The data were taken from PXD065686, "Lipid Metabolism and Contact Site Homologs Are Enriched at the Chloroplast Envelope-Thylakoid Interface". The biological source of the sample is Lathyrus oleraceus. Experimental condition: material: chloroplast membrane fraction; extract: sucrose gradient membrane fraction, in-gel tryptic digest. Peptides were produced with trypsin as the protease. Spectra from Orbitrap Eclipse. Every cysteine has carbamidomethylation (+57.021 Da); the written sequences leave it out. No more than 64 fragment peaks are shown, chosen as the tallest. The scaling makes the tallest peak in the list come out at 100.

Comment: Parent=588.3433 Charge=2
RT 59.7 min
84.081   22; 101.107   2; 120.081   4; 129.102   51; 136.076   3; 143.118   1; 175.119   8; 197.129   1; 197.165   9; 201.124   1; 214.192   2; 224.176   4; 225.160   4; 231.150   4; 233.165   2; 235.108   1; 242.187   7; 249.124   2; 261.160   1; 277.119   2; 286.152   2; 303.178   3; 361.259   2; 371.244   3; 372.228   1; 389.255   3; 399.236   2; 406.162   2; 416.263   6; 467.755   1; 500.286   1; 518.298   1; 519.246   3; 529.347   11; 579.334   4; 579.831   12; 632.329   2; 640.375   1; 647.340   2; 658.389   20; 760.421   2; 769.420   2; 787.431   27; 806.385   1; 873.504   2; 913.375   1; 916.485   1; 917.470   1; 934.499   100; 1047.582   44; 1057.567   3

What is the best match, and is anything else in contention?
KLFEEILQR
Assignment confidence: 99%

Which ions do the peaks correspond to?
{"y7": 934.499, "y8": 1047.582, "y6": 787.431, "immonium K-NH3": 84.081, "y5": 658.389, "prec-NH3^2": 579.831, "y4": 529.347, "y1": 175.119, "b2": 242.187, "y3": 416.263, "b2-H2O": 224.176, "prec-H2O^2": 579.334, "immonium F": 120.081, "b2-NH3": 225.160, "b3": 389.255, "y2": 303.178, "internal LFEE": 519.246, "b3-H2O": 371.244, "b6": 760.421, "internal FE": 277.119, "y2-NH3": 286.152, "internal FEE": 406.162, "a2": 214.192, "b5": 647.340, "y6-H2O": 769.420, "internal LF-CO": 233.165, "b7": 873.504, "a1": 101.107, "a3": 361.259, "internal FE-CO": 249.124, "y3-NH3": 399.236, "y7-NH3": 917.470, "b4": 518.298, "internal LF": 261.160, "y7^2": 467.755, "y7-H2O": 916.485, "b3-NH3": 372.228, "b4-H2O": 500.286, "y5-H2O": 640.375}